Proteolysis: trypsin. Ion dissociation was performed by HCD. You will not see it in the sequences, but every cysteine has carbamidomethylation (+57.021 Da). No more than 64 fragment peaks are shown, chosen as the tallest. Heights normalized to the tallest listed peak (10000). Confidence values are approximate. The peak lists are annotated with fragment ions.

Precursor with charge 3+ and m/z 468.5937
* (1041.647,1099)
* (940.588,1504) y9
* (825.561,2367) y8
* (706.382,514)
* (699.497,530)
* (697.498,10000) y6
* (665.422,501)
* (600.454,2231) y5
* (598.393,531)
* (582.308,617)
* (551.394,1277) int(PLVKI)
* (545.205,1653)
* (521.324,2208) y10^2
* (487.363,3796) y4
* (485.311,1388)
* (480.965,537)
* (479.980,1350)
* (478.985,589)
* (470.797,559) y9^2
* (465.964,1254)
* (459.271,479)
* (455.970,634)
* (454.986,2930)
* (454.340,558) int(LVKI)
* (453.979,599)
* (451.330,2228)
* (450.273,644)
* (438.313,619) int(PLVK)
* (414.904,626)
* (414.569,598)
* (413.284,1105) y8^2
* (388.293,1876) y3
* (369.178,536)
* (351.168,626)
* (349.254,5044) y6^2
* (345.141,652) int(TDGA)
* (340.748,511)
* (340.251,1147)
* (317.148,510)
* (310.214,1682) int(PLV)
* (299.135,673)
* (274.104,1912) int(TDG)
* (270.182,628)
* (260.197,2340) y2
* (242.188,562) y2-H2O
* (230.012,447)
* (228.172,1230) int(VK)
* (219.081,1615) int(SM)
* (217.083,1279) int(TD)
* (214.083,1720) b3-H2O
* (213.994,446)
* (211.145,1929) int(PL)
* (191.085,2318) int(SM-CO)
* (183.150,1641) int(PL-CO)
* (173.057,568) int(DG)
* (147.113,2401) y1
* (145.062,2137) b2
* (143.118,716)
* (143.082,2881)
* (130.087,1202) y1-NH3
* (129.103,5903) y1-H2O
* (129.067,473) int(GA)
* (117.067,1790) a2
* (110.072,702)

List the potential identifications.
GSSMTDGAPLVKIK
Conf.: very high

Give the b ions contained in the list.
b2.

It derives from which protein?
Intraflagellar transport protein 57 homolog (IFT57, Q9NWB7), residues 364 to 377.